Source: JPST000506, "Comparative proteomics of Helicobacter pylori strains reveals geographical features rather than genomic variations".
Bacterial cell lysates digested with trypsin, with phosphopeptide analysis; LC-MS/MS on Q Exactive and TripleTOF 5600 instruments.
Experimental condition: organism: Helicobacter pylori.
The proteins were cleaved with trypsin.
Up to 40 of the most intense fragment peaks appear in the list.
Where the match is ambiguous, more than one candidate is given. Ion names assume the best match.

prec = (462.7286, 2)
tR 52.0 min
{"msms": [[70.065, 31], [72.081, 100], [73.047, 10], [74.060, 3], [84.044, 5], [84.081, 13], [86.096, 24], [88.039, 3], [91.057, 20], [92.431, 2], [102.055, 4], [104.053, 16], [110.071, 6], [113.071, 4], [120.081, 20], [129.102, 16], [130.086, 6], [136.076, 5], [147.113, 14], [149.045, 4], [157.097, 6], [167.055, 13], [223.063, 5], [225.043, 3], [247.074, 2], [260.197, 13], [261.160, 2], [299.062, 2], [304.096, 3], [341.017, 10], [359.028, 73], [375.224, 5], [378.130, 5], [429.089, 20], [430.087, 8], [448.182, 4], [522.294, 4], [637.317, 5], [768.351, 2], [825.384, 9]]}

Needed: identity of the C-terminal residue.
Lysine, written K.

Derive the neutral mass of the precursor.
923.443 Da, from (m/z − 1.00728) × 2.

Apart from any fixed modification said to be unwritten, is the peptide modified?
No modification to report.

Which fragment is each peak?
147.11 -> y(1), 260.20 -> y(2), 375.22 -> y(3), 522.29 -> y(4), 637.32 -> y(5), 768.35 -> y(6), 825.38 -> y(7), 157.10 -> b(2), 130.09 -> y(1)-NH3, 129.10 -> a(2), 247.07 -> internal-MD, 304.10 -> internal-GMD, 378.13 -> internal-DFD, 72.08 -> imm V, 84.08 -> imm K-NH3, 86.10 -> imm L/I, 88.04 -> imm D, 104.05 -> imm M, 120.08 -> imm F

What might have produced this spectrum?
1. VGMDFDLK (99%)

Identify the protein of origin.
Bifunctional protein FolD (folD, P56467, Helicobacter pylori), residues 64 to 71.